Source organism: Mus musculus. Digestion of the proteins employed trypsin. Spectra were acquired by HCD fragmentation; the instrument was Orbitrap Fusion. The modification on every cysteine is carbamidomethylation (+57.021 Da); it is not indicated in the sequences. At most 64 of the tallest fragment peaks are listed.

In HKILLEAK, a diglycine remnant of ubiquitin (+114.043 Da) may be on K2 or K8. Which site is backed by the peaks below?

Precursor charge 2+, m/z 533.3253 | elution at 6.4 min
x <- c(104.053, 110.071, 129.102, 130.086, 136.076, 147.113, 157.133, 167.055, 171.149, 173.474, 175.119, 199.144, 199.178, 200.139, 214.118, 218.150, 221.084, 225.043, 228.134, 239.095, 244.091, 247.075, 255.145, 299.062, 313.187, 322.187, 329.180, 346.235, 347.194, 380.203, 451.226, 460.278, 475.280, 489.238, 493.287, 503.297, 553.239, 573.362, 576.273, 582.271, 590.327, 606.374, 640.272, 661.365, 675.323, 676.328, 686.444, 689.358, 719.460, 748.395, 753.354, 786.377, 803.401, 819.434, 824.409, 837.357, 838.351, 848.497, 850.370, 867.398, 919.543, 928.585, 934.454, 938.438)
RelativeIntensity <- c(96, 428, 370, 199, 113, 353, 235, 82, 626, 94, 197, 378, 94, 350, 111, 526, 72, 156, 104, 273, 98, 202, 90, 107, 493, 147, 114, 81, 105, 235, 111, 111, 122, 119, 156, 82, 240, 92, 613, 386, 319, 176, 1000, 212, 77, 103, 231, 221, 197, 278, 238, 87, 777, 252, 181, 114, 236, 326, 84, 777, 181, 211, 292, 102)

Placement on K2 fits y1 at 147.113, y2 at 218.150 and b6 at 848.497; placement on K8 does not. With the modification at K2, the peptide reads HK(+114.04)ILLEAK.

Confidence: 99%
Fragment annotation:
  218.150 y2
  110.071 imm. H
  129.102 y1-H2O
  147.113 y1
  200.139 y2-H2O
  848.497 b6
  380.203 b2
  686.444 y6
  928.585 y7
  130.086 y1-NH3
  719.460 b5
  919.543 b7
  606.374 b4
  493.287 b3
  475.280 b3-H2O
  329.180 y3-H2O
  460.278 y4
  347.194 y3
  573.362 y5